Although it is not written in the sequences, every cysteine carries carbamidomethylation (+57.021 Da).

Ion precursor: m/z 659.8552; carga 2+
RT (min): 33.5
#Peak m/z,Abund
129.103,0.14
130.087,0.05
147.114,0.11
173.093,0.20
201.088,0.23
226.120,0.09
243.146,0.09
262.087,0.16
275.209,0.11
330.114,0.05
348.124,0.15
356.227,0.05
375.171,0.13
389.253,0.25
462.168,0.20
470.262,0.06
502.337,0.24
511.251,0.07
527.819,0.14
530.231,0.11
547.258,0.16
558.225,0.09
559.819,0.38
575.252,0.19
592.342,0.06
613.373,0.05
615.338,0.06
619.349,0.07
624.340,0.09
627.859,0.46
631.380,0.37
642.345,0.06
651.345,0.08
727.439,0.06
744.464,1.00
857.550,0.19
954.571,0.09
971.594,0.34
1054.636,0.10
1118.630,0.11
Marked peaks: y6 744.464; precursor-CH4SO++ 627.859; y9++ 559.819; y5 631.380; y8 971.594; y3 389.253; y4 502.337; b2 201.088; a2 173.093; b4 462.168; y7 857.550; b5 575.252; int. M[Oxidation]N 262.087; a5 547.258; b3 348.124; y9-CH4SO++ 527.819; y1-H2O 129.103; int. M[Oxidation]NI 375.171; y9 1118.630; y1 147.114; y2 275.209; y9-CH4SO 1054.636; b5-NH3 558.225; int. NK 243.146; y8-NH3 954.571; y10++ 624.340; precursor-NH3++ 651.345; b5-CH4SO 511.251; y10-H2O++ 615.338; y6-NH3 727.439; int. NILE 470.262; y10-CH4SO++ 592.342; b3-H2O 330.114; y5-H2O 613.373; y1-NH3 130.087
Likeliest peptide: AEM[Oxidation]NILEINKK
How sure: confident
Next best: none in contention
PTMs: oxidation on M3
Error: -0.3 ppm
Matched intensity: 94%
Bonds covered: 10 of 10
Observed mass: 1317.696 Da
Order taken from the database: none

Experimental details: Source organism: Homo sapiens. Protein cleavage by trypsin. Fragmentation method: HCD.